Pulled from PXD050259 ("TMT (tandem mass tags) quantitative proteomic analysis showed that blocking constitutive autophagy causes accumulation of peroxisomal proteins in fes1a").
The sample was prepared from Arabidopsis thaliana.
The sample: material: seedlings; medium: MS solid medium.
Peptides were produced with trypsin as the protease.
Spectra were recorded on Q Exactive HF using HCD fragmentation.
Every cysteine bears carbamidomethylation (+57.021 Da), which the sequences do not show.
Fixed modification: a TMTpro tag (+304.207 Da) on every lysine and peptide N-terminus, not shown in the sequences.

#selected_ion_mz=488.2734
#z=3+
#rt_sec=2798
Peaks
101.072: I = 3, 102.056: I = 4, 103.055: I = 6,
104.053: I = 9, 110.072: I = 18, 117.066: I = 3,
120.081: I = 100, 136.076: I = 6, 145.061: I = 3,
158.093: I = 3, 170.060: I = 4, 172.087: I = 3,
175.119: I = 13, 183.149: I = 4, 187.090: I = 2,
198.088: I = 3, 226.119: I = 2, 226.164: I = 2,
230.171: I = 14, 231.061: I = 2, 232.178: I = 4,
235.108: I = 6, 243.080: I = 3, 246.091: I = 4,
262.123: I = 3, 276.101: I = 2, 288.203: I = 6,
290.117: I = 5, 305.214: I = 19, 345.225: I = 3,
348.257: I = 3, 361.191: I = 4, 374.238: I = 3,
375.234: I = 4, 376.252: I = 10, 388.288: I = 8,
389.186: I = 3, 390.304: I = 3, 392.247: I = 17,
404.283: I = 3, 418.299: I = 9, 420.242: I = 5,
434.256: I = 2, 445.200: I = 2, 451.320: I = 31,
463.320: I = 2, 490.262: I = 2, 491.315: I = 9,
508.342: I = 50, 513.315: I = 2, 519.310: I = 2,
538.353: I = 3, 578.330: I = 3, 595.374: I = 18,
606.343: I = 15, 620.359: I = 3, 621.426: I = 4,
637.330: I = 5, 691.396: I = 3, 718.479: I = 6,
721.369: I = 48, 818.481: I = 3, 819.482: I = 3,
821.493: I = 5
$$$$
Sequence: SVDDFSGK (secure)
PTMs: only the fixed ones
Chemical formula: C52[13C]14H105N11[15N]4O21
Calculated mass: 1461.7961 Da
Intensity explained: 59%
Bonds covered: 7 of 7
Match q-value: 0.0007
Measured neutral mass: 1461.798 Da
Ion assignments:
mz,ion
117.066,int SG-CO
120.081,Imm-F
145.061,int SG
226.164,y1^2+
231.061,int DD
235.108,int FS
305.214,cleaved tag
392.247,b1
451.320,y1
463.320,a2
491.315,b2
508.342,y2
595.374,y3
606.343,b3
721.369,b4